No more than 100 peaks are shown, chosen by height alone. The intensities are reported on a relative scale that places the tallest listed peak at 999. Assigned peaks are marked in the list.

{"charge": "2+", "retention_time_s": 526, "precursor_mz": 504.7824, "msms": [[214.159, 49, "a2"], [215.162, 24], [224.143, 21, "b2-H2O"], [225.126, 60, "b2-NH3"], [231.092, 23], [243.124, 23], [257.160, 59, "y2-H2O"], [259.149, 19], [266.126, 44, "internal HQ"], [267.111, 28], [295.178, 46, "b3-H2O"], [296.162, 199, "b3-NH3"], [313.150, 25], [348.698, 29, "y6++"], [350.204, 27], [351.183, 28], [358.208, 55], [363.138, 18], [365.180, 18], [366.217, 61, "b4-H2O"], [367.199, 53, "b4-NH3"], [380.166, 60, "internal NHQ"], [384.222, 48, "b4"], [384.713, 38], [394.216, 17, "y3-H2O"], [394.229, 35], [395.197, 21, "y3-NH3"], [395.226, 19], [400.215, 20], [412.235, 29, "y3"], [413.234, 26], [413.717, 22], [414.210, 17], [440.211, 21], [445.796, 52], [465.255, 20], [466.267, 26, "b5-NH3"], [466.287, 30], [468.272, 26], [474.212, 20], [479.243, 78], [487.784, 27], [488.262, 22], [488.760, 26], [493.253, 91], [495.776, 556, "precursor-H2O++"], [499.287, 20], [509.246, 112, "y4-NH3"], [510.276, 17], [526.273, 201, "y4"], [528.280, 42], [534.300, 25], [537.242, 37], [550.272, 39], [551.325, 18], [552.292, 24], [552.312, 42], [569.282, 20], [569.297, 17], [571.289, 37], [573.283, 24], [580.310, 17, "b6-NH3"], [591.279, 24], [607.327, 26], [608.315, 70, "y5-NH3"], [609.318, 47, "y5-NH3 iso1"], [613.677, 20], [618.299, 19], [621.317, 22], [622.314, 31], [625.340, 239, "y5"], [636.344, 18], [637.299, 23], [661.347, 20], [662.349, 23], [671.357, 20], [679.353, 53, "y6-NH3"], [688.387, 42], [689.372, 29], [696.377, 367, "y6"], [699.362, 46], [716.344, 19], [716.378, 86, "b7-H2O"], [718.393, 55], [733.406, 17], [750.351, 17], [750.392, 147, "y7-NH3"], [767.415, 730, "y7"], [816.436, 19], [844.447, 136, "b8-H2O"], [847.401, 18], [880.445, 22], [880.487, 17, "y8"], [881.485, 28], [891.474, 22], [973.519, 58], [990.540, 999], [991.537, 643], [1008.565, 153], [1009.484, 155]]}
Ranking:
#1 QLAAVNHQK (99%)
Modified residues: none
Precursor error: -1.0 ppm
Intensity explained: 48%
Bonds covered: 6 of 8
From protein: Probable glycine dehydrogenase (decarboxylating) subunit 1 (gcvPA, B8H4V4)
Organism: Caulobacter vibrioides
Observed mass: 1007.550 Da

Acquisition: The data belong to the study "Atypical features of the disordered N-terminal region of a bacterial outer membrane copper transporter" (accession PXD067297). The biological material was derived from Caulobacter vibrioides NA1000. Sample conditions: strain: NA1000; medium: PYE. Digestion of the proteins employed trypsin. Mass spectrometer: timsTOF Pro.